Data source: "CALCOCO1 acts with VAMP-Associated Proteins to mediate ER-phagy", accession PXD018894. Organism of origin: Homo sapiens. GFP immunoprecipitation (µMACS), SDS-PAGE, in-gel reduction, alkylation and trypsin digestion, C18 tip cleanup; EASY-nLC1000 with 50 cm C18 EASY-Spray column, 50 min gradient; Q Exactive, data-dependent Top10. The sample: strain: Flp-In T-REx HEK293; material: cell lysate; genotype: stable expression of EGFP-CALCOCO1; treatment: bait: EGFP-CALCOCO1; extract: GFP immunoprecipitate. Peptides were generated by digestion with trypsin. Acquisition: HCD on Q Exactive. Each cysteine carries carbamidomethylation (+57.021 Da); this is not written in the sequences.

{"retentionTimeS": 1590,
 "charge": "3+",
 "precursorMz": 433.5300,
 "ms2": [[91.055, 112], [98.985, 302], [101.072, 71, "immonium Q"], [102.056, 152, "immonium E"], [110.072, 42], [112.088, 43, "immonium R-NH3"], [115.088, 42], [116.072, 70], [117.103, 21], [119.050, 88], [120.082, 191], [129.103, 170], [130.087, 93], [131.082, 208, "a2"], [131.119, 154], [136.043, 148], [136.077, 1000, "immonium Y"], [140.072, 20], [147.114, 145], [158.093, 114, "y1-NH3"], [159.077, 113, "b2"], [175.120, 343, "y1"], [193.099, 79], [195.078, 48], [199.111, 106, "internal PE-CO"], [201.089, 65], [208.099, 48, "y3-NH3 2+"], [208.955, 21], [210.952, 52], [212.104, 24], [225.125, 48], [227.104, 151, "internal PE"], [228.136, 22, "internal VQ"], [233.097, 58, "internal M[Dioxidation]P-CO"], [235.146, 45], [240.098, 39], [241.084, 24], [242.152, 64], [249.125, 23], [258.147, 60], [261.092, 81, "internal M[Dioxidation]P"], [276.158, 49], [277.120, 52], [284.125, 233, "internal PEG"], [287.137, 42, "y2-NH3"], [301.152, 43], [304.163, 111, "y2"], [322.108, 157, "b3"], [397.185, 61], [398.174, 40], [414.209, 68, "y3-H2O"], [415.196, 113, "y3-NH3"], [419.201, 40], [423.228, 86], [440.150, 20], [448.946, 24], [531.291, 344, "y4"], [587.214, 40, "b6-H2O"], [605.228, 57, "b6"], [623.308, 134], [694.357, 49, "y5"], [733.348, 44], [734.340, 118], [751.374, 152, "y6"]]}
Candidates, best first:
1) SAM[Dioxidation]PEGYVQER: 90%
Modifications: dioxidation on M3
Precursor mass error: +5.6 ppm
Explained intensity: 57%
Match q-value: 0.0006
Protein match: Green fluorescent protein (GFP, P42212)
Residues: 86-96
Species: Aequorea victoria
Observed mass: 1297.568 Da
Order not fixed by the main ion series: S1-A2, P4-E5, V8-Q9